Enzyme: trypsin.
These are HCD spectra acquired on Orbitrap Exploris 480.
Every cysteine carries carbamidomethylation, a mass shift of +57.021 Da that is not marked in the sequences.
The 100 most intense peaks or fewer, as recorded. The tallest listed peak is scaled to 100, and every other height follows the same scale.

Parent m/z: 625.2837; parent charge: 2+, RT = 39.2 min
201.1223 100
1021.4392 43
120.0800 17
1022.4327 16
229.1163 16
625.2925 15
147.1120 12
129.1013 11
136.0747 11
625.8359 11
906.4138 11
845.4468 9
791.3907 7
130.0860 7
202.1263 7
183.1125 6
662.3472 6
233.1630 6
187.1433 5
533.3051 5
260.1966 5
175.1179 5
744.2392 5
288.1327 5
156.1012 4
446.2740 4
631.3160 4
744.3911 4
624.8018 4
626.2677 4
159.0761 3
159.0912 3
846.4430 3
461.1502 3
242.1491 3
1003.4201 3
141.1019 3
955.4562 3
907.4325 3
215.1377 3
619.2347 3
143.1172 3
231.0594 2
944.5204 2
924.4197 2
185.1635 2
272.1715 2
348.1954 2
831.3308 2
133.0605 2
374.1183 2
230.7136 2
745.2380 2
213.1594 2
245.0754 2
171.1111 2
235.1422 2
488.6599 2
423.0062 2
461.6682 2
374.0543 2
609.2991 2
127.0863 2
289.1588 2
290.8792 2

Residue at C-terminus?
K, that is, lysine.

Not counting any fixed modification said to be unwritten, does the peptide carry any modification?
Negative.

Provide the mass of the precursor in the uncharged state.
1248.553 Da, found by subtracting 1.00728 from the m/z and multiplying the difference by 2.

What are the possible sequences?
DIDDEESWIK (confidence 99%)

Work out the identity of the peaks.
y1-H2O 129.1013 | y1-NH3 130.0860 | y1 147.1120 | imm(W) 159.0912 | a2 201.1223 | a2+i 202.1263 | b2 229.1163 | int. DD 231.0594 | int. DE 245.0754 | y2 260.1966 | int. DEE 374.1183 | y3 446.2740 | int. DEES 461.1502 | y4 533.3051 | y5 662.3472 | y6 791.3907 | y7 906.4138 | y8-H2O 1003.4201 | y8 1021.4392